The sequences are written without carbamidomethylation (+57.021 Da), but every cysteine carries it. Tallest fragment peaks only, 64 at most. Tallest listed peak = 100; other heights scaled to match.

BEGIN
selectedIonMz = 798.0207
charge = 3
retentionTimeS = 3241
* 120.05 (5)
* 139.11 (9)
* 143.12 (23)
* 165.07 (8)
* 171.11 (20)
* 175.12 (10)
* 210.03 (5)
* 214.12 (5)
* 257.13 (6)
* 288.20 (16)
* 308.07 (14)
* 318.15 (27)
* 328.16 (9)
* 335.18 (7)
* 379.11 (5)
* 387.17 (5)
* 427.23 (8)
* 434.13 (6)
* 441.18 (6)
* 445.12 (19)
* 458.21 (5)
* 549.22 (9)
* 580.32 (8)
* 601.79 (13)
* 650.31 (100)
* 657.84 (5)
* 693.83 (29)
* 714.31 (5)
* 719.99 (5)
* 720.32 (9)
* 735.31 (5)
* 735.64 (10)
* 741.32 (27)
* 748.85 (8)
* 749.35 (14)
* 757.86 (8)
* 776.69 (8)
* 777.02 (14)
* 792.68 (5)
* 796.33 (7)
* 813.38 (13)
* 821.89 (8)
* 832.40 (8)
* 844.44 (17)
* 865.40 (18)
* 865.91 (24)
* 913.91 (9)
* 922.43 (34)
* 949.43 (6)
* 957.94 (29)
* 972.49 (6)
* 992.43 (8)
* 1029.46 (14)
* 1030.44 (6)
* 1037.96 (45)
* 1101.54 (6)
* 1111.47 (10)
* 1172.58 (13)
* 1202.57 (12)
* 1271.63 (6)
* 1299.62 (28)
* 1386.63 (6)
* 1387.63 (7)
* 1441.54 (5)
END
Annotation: y1 (175.12), y2 (288.20), y4 (580.32), y6 (832.40), y7 (992.43), y9 (1202.57), y9²⁺ (601.79), y10 (1299.62), y10²⁺ (650.31), y11²⁺ (693.83), y12²⁺ (757.86), y13²⁺ (821.89), y14²⁺ (865.40), y15²⁺ (922.43), y16²⁺ (957.94), y17²⁺ (1037.96), y18²⁺ (1111.47), y18³⁺ (741.32), b2 (171.11), b3 (318.15), b5 (549.22), y12-H2O²⁺ (748.85), y12-NH3²⁺ (749.35), y13-NH3²⁺ (813.38), y15-NH3²⁺ (913.91), y16-NH3²⁺ (949.43), y17-NH3²⁺ (1029.46), a2 (143.12), precursor-CH4SO³⁺ (776.69), int(QQ) (257.13), int(M[Oxidation]C) (308.07), int(M[Oxidation]CA) (379.11), precursor-CH4SO³⁺ 13C (777.02), y14²⁺ 13C (865.91)
Peptide call: GLM[Oxidation]CANSQQSPPLCHDYELR, 99%
PTMs: oxidation on M3; Elemental formula: C98H154N30O34S3; Calculated mass: 2391.0406 Da; Error: -0.1 ppm; Intensity explained: 74%; Bond coverage: 15 of 19; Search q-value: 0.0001; Protein match: Mucin-5B (MUC5B, Q9HC84); Residues: 1404-1423; Organism: Homo sapiens; Neutral mass: 2391.040 Da; Order taken from the database: G1-L2, P12-L13, H15-D16, Y17-E18

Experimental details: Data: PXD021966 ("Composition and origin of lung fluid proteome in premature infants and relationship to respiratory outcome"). Sample from Homo sapiens. Sample conditions: material: tracheal aspirate; clinical group: intubated premature infant with lung injury. The proteins had been digested by trypsin. The instrument in this experiment was Q Exactive; ions were fragmented by HCD.